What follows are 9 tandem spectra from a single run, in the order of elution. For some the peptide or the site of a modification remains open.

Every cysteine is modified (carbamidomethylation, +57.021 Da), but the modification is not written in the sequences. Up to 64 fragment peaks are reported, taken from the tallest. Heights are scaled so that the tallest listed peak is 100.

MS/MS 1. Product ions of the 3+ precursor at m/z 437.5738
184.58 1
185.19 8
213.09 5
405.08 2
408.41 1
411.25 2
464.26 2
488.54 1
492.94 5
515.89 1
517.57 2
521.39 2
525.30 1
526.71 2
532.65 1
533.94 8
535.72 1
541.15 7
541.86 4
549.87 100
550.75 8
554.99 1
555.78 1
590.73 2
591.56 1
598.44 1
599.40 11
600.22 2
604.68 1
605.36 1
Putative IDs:
1) LVNGQS[Formyl]HISLSK (prob. 0.15)
2) LVNGQSHISLS[Formyl]K (prob. 0.15)
Annotation for the leading candidate:
m/z 185.19: a_2
m/z 213.09: b_2
m/z 492.94: y_9++
m/z 549.87: y_10++
m/z 599.40: y_11++

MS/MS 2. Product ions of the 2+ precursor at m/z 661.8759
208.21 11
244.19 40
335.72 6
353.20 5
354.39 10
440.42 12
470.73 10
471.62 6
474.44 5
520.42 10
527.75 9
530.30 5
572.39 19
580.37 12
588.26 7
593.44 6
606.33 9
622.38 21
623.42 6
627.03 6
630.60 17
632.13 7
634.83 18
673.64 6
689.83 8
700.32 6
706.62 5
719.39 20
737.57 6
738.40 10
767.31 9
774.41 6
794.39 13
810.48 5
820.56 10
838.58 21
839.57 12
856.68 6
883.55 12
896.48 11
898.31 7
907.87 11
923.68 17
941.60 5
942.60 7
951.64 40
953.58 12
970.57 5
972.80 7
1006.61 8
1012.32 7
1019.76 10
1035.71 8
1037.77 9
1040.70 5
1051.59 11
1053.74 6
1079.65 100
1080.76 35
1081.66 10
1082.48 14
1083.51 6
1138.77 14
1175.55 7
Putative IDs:
1) [Formyl]-RPASPISTIQPK (prob. 0.85)
Mods: formylation on the N-terminus
Annotation:
m/z 244.19: y_2
m/z 353.20: b_3
m/z 354.39: y_3-H2O
m/z 440.42: b_4
m/z 520.42: b_5-NH3
m/z 719.39: b_7-H2O
m/z 737.57: b_7
m/z 810.48: a_8
m/z 820.56: b_8-H2O
m/z 838.58: b_8
m/z 839.57: b_8 13C
m/z 883.55: y_8
m/z 923.68: a_9
m/z 951.64: b_9
m/z 953.58: y_9-NH3
m/z 970.57: y_9
m/z 1079.65: b_10
m/z 1080.76: b_10 13C
m/z 1138.77: y_11

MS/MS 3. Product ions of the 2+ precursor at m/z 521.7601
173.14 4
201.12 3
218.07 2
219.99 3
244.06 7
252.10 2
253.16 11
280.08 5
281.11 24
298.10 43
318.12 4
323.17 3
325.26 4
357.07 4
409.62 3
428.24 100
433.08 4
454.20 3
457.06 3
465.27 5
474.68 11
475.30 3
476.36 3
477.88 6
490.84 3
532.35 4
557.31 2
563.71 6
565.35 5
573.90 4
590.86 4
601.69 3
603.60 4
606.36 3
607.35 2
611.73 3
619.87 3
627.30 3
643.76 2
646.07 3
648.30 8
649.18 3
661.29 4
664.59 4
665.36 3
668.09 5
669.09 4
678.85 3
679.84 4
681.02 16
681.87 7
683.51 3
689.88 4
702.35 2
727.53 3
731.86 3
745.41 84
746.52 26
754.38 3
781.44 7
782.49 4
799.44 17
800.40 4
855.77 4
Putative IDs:
1) CHPGYALPK (prob. 0.99)
Mods: only the fixed ones
Annotation:
m/z 244.06: y_2
m/z 280.08: b_2-H2O
m/z 281.11: b_2-NH3
m/z 298.10: b_2
m/z 428.24: y_4
m/z 648.30: y_6
m/z 649.18: y_6 13C
m/z 745.41: y_7
m/z 746.52: y_7 13C
m/z 799.44: b_7
m/z 800.40: b_7 13C

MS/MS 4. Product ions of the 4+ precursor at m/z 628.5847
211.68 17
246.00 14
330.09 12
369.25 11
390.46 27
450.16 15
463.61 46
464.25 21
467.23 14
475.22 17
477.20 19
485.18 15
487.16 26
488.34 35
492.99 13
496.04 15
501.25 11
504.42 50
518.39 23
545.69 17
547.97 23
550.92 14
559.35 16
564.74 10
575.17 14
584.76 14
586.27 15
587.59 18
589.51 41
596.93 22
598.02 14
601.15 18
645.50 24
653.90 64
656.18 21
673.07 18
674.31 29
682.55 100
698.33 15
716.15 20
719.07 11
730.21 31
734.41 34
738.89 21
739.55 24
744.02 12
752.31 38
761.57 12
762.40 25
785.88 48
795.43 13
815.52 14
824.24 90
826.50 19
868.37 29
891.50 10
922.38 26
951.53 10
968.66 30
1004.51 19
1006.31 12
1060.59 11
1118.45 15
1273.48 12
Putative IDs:
1) [Formyl]-KAEEEHLGILGPQLHADVGDKVK (prob. 0.40)
2) K[Formyl]AEEEHLGILGPQLHADVGDKVK (prob. 0.20)
Annotation for the leading candidate:
m/z 518.39: b_9++
m/z 575.17: b_10++
m/z 587.59: y_17+++
m/z 645.50: y_6
m/z 653.90: y_12++
m/z 682.55: y_13++
m/z 716.15: b_13++
m/z 734.41: b_6-H2O
m/z 738.89: y_14++
m/z 752.31: b_6
m/z 762.40: y_21+++
m/z 785.88: y_22+++
m/z 795.43: y_15++
m/z 824.24: y_16++
m/z 922.38: b_8
m/z 951.53: y_9-NH3
m/z 968.66: y_9
m/z 1060.59: b_20-H2O++

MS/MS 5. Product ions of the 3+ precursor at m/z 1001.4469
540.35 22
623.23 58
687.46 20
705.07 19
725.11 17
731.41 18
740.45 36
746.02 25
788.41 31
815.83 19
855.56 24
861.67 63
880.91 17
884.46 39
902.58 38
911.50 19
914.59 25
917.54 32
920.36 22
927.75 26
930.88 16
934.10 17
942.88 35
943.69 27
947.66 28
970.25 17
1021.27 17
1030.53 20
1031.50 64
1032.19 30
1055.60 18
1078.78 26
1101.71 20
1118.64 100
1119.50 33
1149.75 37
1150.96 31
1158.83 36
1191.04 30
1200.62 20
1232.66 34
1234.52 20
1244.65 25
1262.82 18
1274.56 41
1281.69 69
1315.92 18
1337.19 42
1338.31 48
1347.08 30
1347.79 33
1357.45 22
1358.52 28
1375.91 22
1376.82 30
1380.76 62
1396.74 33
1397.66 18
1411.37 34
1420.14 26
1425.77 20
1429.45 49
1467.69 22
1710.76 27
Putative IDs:
1) ELSS[Formyl]FIDKGQELCADYSENTFTEYK (prob. 0.65)
2) ELS[Formyl]SFIDKGQELCADYSENTFTEYK (prob. 0.15)
Annotation for the leading candidate:
m/z 540.35: y_4
m/z 687.46: y_5
m/z 788.41: y_6
m/z 861.67: b_15++
m/z 902.58: y_7
m/z 934.10: b_16-H2O++
m/z 942.88: b_16++
m/z 1031.50: y_8
m/z 1118.64: y_9
m/z 1119.50: y_9 13C
m/z 1149.75: y_19++
m/z 1158.83: b_20++
m/z 1244.65: b_11-H2O
m/z 1262.82: b_11
m/z 1281.69: y_10
m/z 1337.19: y_22++
m/z 1338.31: b_23-H2O++
m/z 1347.08: b_23++
m/z 1375.91: b_12
m/z 1380.76: y_23++
m/z 1396.74: y_11
m/z 1397.66: y_11 13C
m/z 1467.69: y_12

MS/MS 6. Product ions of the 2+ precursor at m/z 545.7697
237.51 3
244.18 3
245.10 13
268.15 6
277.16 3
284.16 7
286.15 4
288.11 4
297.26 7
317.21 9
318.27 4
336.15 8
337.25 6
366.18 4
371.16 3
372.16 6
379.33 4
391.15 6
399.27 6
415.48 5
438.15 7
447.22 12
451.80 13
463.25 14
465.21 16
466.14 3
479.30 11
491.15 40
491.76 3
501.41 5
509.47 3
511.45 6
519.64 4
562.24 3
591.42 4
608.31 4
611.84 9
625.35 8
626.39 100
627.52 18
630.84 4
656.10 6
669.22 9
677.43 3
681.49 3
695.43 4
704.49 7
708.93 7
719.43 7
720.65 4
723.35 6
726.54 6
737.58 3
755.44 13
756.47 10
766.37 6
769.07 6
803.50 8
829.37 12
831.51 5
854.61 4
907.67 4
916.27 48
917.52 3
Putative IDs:
1) [Formyl]-CFEPQLLR (prob. 0.90)
Mods: formylation on the N-terminus
Annotation:
m/z 336.15: b_2
m/z 447.22: b_3-H2O
m/z 451.80: y_7++
m/z 465.21: b_3
m/z 466.14: b_3 13C
m/z 562.24: b_4
m/z 626.39: y_5
m/z 627.52: y_5 13C
m/z 755.44: y_6
m/z 803.50: b_6
m/z 916.27: b_7

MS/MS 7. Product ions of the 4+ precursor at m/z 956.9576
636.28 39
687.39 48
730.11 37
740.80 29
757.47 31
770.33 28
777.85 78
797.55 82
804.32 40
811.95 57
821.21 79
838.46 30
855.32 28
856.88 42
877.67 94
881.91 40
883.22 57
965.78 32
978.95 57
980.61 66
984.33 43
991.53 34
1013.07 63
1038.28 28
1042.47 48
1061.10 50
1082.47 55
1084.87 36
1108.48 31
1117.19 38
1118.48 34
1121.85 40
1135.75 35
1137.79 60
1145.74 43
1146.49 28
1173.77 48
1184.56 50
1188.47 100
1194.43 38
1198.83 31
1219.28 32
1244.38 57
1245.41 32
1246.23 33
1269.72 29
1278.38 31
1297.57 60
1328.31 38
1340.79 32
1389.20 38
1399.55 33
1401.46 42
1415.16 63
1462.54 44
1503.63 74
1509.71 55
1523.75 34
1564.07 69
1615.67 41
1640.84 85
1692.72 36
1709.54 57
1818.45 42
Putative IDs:
1) ISMRHDGNMVFSPFGMSLAMTGLM[Oxidation]LGATGPT[Dehydrated]ETQIK (prob. 0.10)
2) ISMRHDGNMVFSPFGMSLAMTGLM[Oxidation]LGATGPTET[Dehydrated]QIK (prob. 0.10)
3) ISMRHDGNMVFSPFGMSLAMTGLM[Oxidation]LGATGPTE[Dehydrated]TQIK (prob. 0.05)
4) ISMRHDGNMVFSPFGMSLAM[Oxidation]TGLMLGATGPT[Dehydrated]ETQIK (prob. 0.05)
Annotation for the leading candidate:
m/z 797.55: b_7
m/z 855.32: y_8
m/z 1042.47: b_9
m/z 1146.49: b_33+++
m/z 1184.56: b_22++
m/z 1399.55: b_26++
m/z 1615.67: y_16

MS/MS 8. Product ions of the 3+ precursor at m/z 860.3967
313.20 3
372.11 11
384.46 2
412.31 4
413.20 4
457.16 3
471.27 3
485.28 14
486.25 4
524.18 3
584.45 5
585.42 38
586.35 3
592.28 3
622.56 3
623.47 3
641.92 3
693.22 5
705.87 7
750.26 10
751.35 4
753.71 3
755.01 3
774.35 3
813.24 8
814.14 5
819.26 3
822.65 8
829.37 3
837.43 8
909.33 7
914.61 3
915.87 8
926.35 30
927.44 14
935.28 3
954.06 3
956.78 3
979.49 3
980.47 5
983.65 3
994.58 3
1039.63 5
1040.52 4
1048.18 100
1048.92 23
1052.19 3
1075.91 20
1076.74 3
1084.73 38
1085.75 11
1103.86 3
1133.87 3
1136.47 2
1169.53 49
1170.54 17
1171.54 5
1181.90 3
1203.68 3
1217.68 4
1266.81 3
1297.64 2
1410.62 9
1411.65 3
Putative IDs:
1) [Formyl]-TLEIPGNSDPNMIPDGDFNSYVR (prob. 0.40)
Annotation:
m/z 372.11: b_3
m/z 485.28: b_4
m/z 486.25: b_4 13C
m/z 524.18: y_4
m/z 585.42: y_10++
m/z 641.92: y_11++
m/z 705.87: b_13++
m/z 1048.18: y_19++
m/z 1169.53: y_10
m/z 1170.54: y_10 13C
m/z 1297.64: b_12
m/z 1410.62: b_13
m/z 1411.65: b_13 13C

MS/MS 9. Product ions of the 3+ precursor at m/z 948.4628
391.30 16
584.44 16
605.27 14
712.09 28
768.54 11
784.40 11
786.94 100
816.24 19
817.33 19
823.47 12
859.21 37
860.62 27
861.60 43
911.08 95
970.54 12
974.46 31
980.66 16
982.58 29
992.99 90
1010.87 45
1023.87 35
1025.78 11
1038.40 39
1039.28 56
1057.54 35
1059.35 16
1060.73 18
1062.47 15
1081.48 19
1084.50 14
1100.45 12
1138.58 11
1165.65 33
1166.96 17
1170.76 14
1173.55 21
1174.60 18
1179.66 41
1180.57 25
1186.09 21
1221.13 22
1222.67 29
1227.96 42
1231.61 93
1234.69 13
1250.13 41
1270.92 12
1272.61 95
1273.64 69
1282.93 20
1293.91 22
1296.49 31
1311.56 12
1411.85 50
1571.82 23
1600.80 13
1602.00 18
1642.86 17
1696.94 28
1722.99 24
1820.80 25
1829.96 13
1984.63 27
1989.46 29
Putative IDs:
1) [Formyl]-LLQEGQALEYVCPSGFYPYPVQTR (prob. 0.30)
Annotation:
m/z 768.54: b_7
m/z 860.62: y_7
m/z 911.08: b_16++
m/z 1010.87: b_9
m/z 1023.87: y_8
m/z 1166.96: y_20++
m/z 1170.76: y_9
m/z 1227.96: y_10
m/z 1411.85: y_12
m/z 1571.82: y_13

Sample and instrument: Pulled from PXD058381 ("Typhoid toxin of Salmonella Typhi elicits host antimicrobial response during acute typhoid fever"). The origin of the sample is Homo sapiens. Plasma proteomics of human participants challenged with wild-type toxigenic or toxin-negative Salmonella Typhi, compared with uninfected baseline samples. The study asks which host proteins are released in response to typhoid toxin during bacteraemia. Conditions of this sample: material: blood plasma, immunodepleted of 14 abundant proteins. Digest: trypsin. Fragment spectra were generated by CID and measured on LTQ Orbitrap Elite. Low-resolution MS/MS; allow 0.5 m/z on fragment masses.